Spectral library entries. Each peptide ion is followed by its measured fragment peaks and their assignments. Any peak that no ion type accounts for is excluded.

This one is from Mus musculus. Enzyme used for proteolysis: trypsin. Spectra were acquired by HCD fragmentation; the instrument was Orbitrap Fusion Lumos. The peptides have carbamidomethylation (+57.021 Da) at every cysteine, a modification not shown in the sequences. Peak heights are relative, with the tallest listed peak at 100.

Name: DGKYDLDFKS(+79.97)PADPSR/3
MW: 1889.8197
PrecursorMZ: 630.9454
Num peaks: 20
167.082 10 int. PS-H2O
175.119 19 y(1)
185.091 9 int. PS
276.170 16 int. FK
283.142 14 b(3)-H2O
321.663 19 y(6)^2
356.176 11 y(7)-H3PO4^2
359.204 100 y(3)
464.217 10 b(4)
474.231 17 y(4)
545.265 8 y(5)
576.271 12 b(10)-H3PO4^2
579.238 10 b(5)
642.317 54 y(6)
692.335 10 b(6)
711.347 47 y(7)-H3PO4
807.354 13 b(7)
919.409 13 y(8)-H2O
954.419 13 b(8)
1082.507 18 b(9)
Probability correct: 99%